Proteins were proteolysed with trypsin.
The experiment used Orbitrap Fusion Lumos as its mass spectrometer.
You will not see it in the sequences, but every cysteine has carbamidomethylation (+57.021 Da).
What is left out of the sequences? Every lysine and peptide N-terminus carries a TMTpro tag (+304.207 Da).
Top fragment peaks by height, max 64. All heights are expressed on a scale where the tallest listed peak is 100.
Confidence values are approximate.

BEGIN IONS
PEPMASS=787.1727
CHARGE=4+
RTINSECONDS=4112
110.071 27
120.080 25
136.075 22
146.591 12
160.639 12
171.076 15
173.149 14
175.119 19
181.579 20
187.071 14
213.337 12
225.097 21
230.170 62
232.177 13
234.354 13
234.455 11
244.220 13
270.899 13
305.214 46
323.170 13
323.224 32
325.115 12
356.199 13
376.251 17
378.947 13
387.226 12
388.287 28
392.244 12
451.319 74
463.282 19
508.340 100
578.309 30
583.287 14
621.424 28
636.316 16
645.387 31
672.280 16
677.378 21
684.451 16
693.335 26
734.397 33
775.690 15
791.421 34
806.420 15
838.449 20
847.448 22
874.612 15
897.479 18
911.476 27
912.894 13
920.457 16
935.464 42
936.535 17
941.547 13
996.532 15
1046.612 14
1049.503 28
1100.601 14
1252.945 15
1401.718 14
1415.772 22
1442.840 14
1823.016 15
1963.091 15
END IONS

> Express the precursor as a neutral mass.
The calculation (m/z − 1.00728) × 4 returns 3144.662 Da.

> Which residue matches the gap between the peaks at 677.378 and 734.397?
The distance between the peaks is 57.019, which fits the residue mass of glycine (G), 57.021.

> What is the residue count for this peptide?
The peptide is 22 residues long.

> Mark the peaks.
305.21,intact tag
392.24,b1
451.32,y1
463.28,b2
508.34,y2
578.31,b3
621.42,y3
645.39,int PKD
677.38,b4
734.40,b5
791.42,b6
838.45,b11-H2O²⁺
847.45,b11²⁺
911.48,b12²⁺
920.46,b7
996.53,b14²⁺
1049.50,b8

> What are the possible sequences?
- SADVGGEEPKDQVATSESELGK (near certain)

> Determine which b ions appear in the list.
b1, b2, b3, b4, b5, b6, b7, b8, b11, b12 and b14.

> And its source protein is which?
Nuclear autoantigenic sperm protein (Nasp, Q99MD9), residues 304 to 325.

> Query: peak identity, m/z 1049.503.
The ion observed at m/z 1049.503 is b8. It represents the first 8 residues (SADVGGEE), charge 1+.